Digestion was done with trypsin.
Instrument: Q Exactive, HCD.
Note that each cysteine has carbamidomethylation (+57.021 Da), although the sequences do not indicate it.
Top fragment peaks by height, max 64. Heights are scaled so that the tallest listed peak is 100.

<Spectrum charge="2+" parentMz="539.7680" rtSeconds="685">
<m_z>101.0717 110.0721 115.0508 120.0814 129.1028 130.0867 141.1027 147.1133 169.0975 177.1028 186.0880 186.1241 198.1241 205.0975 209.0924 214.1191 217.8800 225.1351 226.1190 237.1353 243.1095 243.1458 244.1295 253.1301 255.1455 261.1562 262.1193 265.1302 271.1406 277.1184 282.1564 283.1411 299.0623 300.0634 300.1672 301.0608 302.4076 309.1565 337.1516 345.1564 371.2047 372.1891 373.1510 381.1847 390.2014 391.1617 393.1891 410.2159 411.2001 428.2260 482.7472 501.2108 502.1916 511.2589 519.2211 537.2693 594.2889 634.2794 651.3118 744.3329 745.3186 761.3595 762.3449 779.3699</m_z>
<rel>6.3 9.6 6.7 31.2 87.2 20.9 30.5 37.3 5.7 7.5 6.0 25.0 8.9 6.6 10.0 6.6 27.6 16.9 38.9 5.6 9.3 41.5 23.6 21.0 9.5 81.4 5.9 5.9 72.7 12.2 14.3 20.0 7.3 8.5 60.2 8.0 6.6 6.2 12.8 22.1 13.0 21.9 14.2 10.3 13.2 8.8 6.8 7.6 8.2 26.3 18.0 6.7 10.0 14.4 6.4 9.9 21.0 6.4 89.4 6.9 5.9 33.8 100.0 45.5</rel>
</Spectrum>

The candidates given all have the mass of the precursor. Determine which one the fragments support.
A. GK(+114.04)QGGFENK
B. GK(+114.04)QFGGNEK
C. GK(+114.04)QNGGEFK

Chosen: A (GK(+114.04)QGGFENK). Compare the matched b and y ions: 10 for A, 7 for B and 7 for C.

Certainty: 0.99
Fragment matches: y7-NH3 = 762.3449; y6 = 651.3118; y1-H2O = 129.1028; y2 = 261.1562; b2 = 300.1672; y7 = 779.3699; y2-H2O = 243.1458; y1 = 147.1133; y7-H2O = 761.3595; imm F = 120.0814; b3 = 428.2260; y2-NH3 = 244.1295; y3-H2O = 372.1891; y5 = 594.2889; y1-NH3 = 130.0867; b2-NH3 = 283.1411; y8++ = 511.2589; b2-H2O = 282.1564; int FEN-H2O = 373.1510; y3 = 390.2014; int K(+114.04)Q = 371.2047; int FE = 277.1184; y7-H2O++ = 381.1847; y4 = 537.2693; int QGG = 243.1095; int FEN = 391.1617; b3-NH3 = 411.2001; b3-H2O = 410.2159; int GF-CO = 177.1028; int GG = 115.0508; int GF = 205.0975; y6-NH3 = 634.2794; imm Q = 101.0717; int QG = 186.0880; int GGF = 262.1193